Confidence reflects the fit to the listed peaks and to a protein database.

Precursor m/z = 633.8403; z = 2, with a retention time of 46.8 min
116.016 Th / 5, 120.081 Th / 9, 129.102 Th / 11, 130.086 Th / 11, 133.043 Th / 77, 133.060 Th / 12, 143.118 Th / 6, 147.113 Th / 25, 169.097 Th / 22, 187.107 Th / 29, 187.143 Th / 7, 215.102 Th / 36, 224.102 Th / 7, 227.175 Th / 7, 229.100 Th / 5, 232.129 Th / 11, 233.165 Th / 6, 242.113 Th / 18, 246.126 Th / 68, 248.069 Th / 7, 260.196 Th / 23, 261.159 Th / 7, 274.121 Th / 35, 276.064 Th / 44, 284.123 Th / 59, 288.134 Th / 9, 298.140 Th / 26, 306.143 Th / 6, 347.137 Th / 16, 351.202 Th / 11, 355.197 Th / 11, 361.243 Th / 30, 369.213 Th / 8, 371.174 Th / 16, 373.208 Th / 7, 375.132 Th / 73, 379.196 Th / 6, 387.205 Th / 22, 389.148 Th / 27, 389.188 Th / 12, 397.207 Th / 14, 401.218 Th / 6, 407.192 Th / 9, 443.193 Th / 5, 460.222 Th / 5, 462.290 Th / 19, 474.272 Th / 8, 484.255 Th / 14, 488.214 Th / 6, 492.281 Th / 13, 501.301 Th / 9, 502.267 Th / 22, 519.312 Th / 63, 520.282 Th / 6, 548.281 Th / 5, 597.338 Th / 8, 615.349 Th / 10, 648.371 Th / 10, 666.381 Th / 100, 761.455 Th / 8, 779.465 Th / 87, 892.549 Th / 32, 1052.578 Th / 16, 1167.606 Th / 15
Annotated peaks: Imm-F 120.081, y1-H2O+ 129.102, y1-NH3+ 130.086, Imm-C(cam) 133.043, y1+ 147.113, a2+ 187.107, b2+ 215.102, int. LL 227.175, int. LF-CO 233.165, int. C(cam)L-CO 246.126, int. DC(cam)-CO 248.069, y2+ 260.196, int. LF 261.159, int. C(cam)L 274.121, int. DC(cam) 276.064, int. FGT-H2O 288.134, int. FGT 306.143, a3+ 347.137, y3+ 361.243, int. GTTI 373.208, b3+ 375.132, int. C(cam)LL 387.205, int. DC(cam)L 389.148, int. FGTT 407.192, a4+ 460.222, y4+ 462.290, b4+ 488.214, y5-H2O+ 501.301, y5+ 519.312, y6-H2O+ 648.371, y6+ 666.381, y7-H2O+ 761.455, y7+ 779.465, y8+ 892.549, y9+ 1052.578, y10+ 1167.606
Leading candidate: VDC(cam)LLFGTTIK
Certainty: 0.99
PTMs: carbamidomethylation on C3; Calculated monoisotopic mass: 1265.6690 Da; Error: -2.3 ppm; Intensity explained: 73%; Backbone bonds with an ion: 10 of 10

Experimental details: Fragmentation by HCD. Sample: chemically synthesised peptides.